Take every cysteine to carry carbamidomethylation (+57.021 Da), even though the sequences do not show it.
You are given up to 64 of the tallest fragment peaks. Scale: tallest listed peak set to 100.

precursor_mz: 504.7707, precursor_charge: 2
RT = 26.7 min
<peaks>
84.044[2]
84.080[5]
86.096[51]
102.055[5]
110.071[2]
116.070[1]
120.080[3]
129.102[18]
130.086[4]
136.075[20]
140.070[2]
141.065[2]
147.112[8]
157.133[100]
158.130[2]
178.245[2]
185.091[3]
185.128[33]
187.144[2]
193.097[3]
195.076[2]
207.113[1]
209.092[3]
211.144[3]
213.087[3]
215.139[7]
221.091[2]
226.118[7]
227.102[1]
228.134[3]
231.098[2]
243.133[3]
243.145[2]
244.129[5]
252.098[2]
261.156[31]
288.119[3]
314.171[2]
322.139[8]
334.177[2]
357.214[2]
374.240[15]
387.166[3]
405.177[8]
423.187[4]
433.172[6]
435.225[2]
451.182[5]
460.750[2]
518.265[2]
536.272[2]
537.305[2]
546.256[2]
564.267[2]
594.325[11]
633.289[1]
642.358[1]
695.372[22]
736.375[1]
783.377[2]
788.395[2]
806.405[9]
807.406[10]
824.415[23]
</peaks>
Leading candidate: ALETGYINK, 99%
Modifications: none
Elemental formula: C45H73N11O15
Calculated mass: 1007.5288 Da
Precursor mass error: -1.9 ppm
Intensity explained: 83%
Bonds covered: 7 of 8
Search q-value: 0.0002
From protein: Orotate phosphoribosyltransferase (pyrE, A0A2G9IHA2)
Location: 184-192
Species: Prevotella intermedia
Residues the ladder does not order: A1-L2
Peak labels:
<peaks>
84.044[2] = E-H2O immonium
84.080[5] = K-NH3 immonium
86.096[51] = L/I immonium
102.055[5] = E immonium
110.071[2] = ?
116.070[1] = ?
120.080[3] = ?
129.102[18] = y1-H2O
130.086[4] = y1-NH3
136.075[20] = Y immonium
140.070[2] = ?
141.065[2] = ?
147.112[8] = y1
157.133[100] = a2
158.130[2] = ?
178.245[2] = ?
185.091[3] = ?
185.128[33] = b2
187.144[2] = ?
193.097[3] = GY-CO internal
195.076[2] = ?
207.113[1] = ?
209.092[3] = ?
211.144[3] = ?
213.087[3] = ET-H2O internal
215.139[7] = LE-CO internal
221.091[2] = GY internal
226.118[7] = ?
227.102[1] = ?
228.134[3] = IN internal
231.098[2] = ET internal
243.133[3] = LE internal
243.145[2] = y2-H2O
244.129[5] = y2-NH3
252.098[2] = ?
261.156[31] = y2
288.119[3] = ETG internal
314.171[2] = b3
322.139[8] = TGY internal
334.177[2] = GYI internal
357.214[2] = y3-NH3
374.240[15] = y3
387.166[3] = ?
405.177[8] = ?
423.187[4] = ?
433.172[6] = ?
435.225[2] = TGYI internal
451.182[5] = ETGY internal
460.750[2] = ?
518.265[2] = ?
536.272[2] = ?
537.305[2] = y4
546.256[2] = ?
564.267[2] = ?
594.325[11] = y5
633.289[1] = ?
642.358[1] = ?
695.372[22] = y6
736.375[1] = ?
783.377[2] = ?
788.395[2] = ?
806.405[9] = y7-H2O
807.406[10] = ?
824.415[23] = y7
</peaks>

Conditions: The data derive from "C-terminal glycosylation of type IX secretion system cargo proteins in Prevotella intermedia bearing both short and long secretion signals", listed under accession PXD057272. Sample species: Prevotella intermedia ATCC 25611 = DSM 20706. Experimental condition: strain: ATCC 25611; medium: brain-heart infusion and tryptic soy broth with hemin, vitamin K and cysteine; time: 24 h growth. Cleavage enzyme: trypsin. Instrument for these spectra: Orbitrap Fusion Lumos.